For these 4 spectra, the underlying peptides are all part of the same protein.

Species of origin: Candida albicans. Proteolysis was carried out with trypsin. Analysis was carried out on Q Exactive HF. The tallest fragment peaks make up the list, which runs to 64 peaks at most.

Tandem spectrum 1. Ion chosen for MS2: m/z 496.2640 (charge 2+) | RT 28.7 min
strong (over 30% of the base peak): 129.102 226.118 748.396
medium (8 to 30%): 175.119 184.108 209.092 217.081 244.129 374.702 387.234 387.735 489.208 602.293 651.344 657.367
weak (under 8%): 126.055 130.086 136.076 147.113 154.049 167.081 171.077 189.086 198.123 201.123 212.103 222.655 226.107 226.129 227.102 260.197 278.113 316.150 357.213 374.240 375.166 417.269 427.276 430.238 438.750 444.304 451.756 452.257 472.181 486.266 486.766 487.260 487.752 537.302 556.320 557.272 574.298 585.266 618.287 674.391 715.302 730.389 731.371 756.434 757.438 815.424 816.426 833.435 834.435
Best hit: DKPNYNIK [99%]
Ion assignments:
  129.102 y1-H2O
  130.086 y1-NH3
  136.076 immonium Y
  147.113 y1
  184.108 internal PN-CO
  212.103 internal PN
  226.118 b2-H2O
  227.102 b2-NH3
  244.129 b2
  260.197 y2
  278.113 internal NY
  357.213 y3-NH3
  374.240 y3
  374.702 y6²⁺
  375.166 internal PNY
  430.238 y7-NH3²⁺
  438.750 y7²⁺
  487.260 prec-H2O²⁺
  487.752 prec-NH3²⁺
  489.208 internal PNYN
  537.302 y4
  602.293 internal PNYNI
  618.287 b5
  651.344 y5
  715.302 b6-NH3
  731.371 y6-NH3
  748.396 y6

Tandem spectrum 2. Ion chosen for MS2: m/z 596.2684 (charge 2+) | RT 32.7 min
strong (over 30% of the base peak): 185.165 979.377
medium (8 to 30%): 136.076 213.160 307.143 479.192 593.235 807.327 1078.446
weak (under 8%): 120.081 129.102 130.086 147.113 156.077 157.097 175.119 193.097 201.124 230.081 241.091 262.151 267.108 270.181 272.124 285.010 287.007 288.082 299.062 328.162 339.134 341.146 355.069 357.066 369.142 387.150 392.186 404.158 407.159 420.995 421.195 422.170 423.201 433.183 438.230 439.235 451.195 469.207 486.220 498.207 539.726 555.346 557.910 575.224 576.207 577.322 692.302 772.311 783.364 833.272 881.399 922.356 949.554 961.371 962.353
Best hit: IVGDDVNGDC[+57.0215]K [99%]
Ion assignments:
  129.102 y1-H2O
  130.086 y1-NH3
  147.113 y1
  157.097 internal VG
  185.165 a2
  213.160 b2
  270.181 b3
  272.124 internal VGD
  288.082 internal GDD
  307.143 y2
  387.150 internal VGDD
  404.158 y3-H2O
  422.170 y3
  479.192 y4
  539.726 y10²⁺
  575.224 y5-H2O
  576.207 y5-NH3
  593.235 y5
  692.302 y6
  807.327 y7
  922.356 y8
  961.371 y9-H2O
  962.353 y9-NH3
  979.377 y9
  1078.446 y10

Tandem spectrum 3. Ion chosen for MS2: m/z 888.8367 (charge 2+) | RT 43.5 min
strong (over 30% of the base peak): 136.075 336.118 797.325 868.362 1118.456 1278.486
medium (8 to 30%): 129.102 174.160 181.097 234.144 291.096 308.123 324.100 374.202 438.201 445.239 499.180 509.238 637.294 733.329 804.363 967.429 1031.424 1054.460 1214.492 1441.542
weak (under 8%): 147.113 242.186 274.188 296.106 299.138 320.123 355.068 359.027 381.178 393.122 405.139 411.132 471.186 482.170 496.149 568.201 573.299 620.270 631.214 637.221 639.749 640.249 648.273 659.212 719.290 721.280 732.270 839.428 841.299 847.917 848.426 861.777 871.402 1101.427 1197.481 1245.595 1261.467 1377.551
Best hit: DGYYC[+57.0215]SYAC[+57.0215]QAGM[+15.9949]SK [99%]
Ion assignments:
  129.102 y1-H2O
  136.075 immonium Y
  147.113 y1
  234.144 y2
  296.106 internal YC[+57.0215]-CO
  308.123 a3
  324.100 internal YC[+57.0215]
  336.118 b3
  374.202 y4-CH4SO
  381.178 y3
  393.122 internal YC[+57.0215]S-H2O
  411.132 internal YC[+57.0215]S
  438.201 y4
  445.239 y5-CH4SO
  471.186 a4
  482.170 internal C[+57.0215]SYA
  499.180 b4
  509.238 y5
  573.299 y6-CH4SO
  620.270 y6-NH3
  631.214 a5
  637.294 y6
  639.749 y11²⁺
  640.249 y11²⁺ isotope
  659.212 b5
  721.280 y12²⁺
  733.329 y7-CH4SO
  797.325 y7
  804.363 y8-CH4SO
  868.362 y8
  967.429 y9-CH4SO
  1031.424 y9
  1054.460 y10-CH4SO
  1101.427 y10-NH3
  1118.456 y10
  1214.492 y11-CH4SO
  1261.467 y11-NH3
  1278.486 y11
  1377.551 y12-CH4SO
  1441.542 y12

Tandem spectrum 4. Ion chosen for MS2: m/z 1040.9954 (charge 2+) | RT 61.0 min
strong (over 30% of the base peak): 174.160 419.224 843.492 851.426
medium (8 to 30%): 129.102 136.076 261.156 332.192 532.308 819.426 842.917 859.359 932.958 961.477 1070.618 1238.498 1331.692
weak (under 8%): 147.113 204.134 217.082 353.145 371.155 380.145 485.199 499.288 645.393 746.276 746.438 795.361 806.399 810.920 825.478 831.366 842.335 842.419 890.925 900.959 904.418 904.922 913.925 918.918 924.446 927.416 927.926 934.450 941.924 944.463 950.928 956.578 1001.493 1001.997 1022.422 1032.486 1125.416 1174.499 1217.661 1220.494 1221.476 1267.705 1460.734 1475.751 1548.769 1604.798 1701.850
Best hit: TDYPGSENM[+15.9949]NIPTLLSAGGK [99%]
Ion assignments:
  129.102 y1-H2O
  136.076 immonium Y
  147.113 y1
  204.134 y2
  217.082 b2
  261.156 y3
  332.192 y4
  371.155 internal PGSE
  380.145 b3
  419.224 y5
  485.199 internal PGSEN
  532.308 y6
  645.393 y7
  746.438 y8
  819.426 y17-CH4SO²⁺
  825.478 y9-H2O
  842.419 y17-H2O²⁺
  842.917 y17-NH3²⁺
  843.492 y9
  851.426 y17²⁺
  900.959 y18-CH4SO²⁺
  924.446 y18-NH3²⁺
  932.958 y18²⁺
  956.578 y10
  1032.486 prec-NH3²⁺
  1070.618 y11
  1125.416 b10
  1174.499 b11-CH4SO
  1217.661 y12
  1220.494 b11-H2O
  1221.476 b11-NH3
  1238.498 b11
  1267.705 y13-CH4SO
  1331.692 y13
  1460.734 y14
  1604.798 y16
  1701.850 y17

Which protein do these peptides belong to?
Secreted beta-glucosidase SIM1 (SIM1, Q5AKU5).

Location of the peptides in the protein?
DGYYCSYACQAGMSK (162-176), TDYPGSENMNIPTLLSAGGK (233-252), DKPNYNIK (326-333), IVGDDVNGDCK (334-344).

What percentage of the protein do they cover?
Together they cover 54 out of 372 residues (15%).